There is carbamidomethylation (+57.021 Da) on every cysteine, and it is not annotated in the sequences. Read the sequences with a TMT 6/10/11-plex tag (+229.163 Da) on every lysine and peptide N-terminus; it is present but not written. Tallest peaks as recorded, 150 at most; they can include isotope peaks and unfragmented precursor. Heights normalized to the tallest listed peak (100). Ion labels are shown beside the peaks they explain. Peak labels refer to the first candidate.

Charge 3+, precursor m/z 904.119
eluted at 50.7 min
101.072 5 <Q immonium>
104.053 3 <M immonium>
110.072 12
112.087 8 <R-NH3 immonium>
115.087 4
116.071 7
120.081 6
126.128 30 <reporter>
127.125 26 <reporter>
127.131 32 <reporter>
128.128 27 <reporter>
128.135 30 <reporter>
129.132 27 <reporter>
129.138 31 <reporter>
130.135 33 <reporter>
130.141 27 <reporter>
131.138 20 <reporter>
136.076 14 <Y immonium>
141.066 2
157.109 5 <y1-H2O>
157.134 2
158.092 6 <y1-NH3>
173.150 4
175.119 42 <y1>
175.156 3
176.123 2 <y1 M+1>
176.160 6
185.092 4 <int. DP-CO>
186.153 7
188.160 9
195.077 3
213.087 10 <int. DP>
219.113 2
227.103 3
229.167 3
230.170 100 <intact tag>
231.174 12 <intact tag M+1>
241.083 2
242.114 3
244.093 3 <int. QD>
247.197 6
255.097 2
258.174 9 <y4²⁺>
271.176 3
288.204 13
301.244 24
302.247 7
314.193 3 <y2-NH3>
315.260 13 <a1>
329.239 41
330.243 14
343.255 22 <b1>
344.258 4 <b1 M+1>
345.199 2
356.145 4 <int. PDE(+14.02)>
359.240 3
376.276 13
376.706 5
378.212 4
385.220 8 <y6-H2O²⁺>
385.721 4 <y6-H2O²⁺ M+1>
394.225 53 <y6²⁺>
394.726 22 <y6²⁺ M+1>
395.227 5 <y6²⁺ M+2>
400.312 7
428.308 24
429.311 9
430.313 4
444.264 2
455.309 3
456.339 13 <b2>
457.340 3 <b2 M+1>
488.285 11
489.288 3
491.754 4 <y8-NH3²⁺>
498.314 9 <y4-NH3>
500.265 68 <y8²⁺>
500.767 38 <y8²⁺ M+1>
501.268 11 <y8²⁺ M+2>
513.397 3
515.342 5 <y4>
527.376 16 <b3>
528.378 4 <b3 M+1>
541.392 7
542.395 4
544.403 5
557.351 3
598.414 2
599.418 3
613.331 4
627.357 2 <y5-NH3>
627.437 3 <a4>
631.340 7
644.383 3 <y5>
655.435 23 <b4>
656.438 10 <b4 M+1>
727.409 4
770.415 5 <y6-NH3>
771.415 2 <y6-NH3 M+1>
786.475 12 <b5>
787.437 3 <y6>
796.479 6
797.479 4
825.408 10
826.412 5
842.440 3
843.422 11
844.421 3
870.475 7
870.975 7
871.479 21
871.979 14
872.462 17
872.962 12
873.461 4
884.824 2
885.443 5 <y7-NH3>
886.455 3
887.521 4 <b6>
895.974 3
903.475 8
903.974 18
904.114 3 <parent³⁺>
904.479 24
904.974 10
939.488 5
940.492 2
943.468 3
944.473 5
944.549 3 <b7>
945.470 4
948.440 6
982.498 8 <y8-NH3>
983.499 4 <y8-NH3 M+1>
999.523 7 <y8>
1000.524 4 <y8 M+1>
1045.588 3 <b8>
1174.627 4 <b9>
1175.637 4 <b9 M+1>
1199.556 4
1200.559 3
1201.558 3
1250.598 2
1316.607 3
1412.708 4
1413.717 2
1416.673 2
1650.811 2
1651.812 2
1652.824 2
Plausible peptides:
1) ILAQMTGTEYMQDPDE(+14.02)EALRR (0.90)
Explained intensity: 62% | Backbone bonds with an ion: 14 of 20 | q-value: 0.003 | Order taken from the database: Y10-D13, P14-D15, A18-R20

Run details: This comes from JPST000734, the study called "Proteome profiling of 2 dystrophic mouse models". Material from Mus musculus was analysed. Digestion protease: trypsin. Measured on Q Exactive (HCD).